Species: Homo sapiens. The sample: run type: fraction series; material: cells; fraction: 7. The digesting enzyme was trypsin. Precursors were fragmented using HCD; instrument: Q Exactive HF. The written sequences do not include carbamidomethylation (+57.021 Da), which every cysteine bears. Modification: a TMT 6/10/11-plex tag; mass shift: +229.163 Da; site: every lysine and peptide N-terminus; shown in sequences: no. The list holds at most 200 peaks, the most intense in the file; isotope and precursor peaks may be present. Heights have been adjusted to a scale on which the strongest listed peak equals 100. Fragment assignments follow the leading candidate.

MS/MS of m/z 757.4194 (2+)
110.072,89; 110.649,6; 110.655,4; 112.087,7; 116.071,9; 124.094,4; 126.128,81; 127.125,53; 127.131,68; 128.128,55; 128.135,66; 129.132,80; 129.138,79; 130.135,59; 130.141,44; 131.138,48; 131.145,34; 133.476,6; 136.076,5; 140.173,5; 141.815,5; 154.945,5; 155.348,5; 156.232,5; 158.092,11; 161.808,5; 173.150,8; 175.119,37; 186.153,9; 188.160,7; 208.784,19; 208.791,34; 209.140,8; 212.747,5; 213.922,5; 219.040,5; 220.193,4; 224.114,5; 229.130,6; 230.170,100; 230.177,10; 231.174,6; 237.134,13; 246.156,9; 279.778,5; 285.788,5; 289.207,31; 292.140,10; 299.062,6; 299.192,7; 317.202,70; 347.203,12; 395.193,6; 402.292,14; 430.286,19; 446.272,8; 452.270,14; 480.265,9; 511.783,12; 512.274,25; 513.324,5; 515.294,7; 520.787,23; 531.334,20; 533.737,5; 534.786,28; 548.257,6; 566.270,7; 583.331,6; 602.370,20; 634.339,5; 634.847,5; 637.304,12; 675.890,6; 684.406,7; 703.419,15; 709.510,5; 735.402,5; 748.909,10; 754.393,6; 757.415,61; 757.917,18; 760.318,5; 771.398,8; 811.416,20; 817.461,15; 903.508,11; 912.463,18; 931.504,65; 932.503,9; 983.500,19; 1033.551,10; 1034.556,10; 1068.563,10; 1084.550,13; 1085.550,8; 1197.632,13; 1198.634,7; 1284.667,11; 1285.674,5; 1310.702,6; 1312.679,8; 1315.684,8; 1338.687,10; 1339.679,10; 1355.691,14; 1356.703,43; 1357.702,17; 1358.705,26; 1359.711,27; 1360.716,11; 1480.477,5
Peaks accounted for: 230.170 -> whole tag, 110.072 -> immonium H, 126.128 -> tag reporter, 129.132 -> tag reporter, 129.138 -> tag reporter, 317.202 -> b1, 127.131 -> tag reporter, 128.135 -> tag reporter, 931.504 -> b8, 757.415 -> parent++, 130.135 -> tag reporter, 128.128 -> tag reporter, 127.125 -> tag reporter, 131.138 -> tag reporter, 130.141 -> tag reporter, 175.119 -> y1, 131.145 -> tag reporter, 289.207 -> a1, 534.786 -> b9++, 531.334 -> b3, 602.370 -> b4, 811.416 -> y8, 983.500 -> y10, 430.286 -> b2, 757.917 -> parent++ M+1, 912.463 -> y9, 703.419 -> b5, 817.461 -> b7, 402.292 -> a2, 1197.632 -> y12, 237.134 -> int(HV), 1084.550 -> y11, 347.203 -> y3, 903.508 -> a8, 158.092 -> y1-NH3, 1068.563 -> b9, 748.909 -> parent-NH3++, 932.503 -> b8 M+1, 246.156 -> y2, 209.140 -> int(HV-CO), 1085.550 -> y11 M+1, 446.272 -> y4, 1198.634 -> y12 M+1, 112.087 -> immonium R-NH3, 231.174 -> whole tag M+1, 583.331 -> y5, 229.130 -> y2-NH3, 754.393 -> y7, 513.324 -> b3-H2O
Best match: SLTATGGNHVTAR - firm, 99%
Elemental formula: C60[13C]4H109N20[15N]O21
Calculated monoisotopic mass: 1512.8211 Da
Precursor mass error: +2.0 ppm
Bond coverage: 12 of 12
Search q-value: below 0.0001
From protein: Filamin-C (FLNC, Q14315)
Organism: Homo sapiens
Order taken from the database: none